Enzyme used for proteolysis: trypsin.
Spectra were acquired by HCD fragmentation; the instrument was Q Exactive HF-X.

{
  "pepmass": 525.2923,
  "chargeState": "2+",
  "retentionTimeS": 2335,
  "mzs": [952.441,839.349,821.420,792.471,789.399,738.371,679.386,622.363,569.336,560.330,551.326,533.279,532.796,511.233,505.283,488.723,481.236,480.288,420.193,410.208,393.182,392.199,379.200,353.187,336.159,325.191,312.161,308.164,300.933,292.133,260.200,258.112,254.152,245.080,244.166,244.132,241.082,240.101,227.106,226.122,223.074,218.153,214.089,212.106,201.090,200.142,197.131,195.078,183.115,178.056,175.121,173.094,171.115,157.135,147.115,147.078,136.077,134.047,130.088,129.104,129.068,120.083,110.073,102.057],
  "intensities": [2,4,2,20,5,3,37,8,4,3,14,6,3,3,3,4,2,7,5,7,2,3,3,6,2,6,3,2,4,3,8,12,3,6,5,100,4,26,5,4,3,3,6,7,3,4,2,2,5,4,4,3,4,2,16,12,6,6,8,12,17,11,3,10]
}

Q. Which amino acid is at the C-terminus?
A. Lysine (K)

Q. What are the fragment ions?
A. 147.115 (y1) | 260.200 (y2) | 480.288 (y4) | 551.326 (y5) | 622.363 (y6) | 679.386 (y7) | 792.471 (y8) | 258.112 (b2) | 129.104 (y1-H2O) | 130.088 (y1-NH3) | 240.101 (b2-H2O) | 241.082 (b2-NH3) | 353.187 (b3-H2O) | 410.208 (b4-H2O) | 102.057 (a1) | 292.133 (int AGY) | 136.077 (imm. Y)

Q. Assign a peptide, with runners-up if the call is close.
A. EQLGAAGYIK (confident)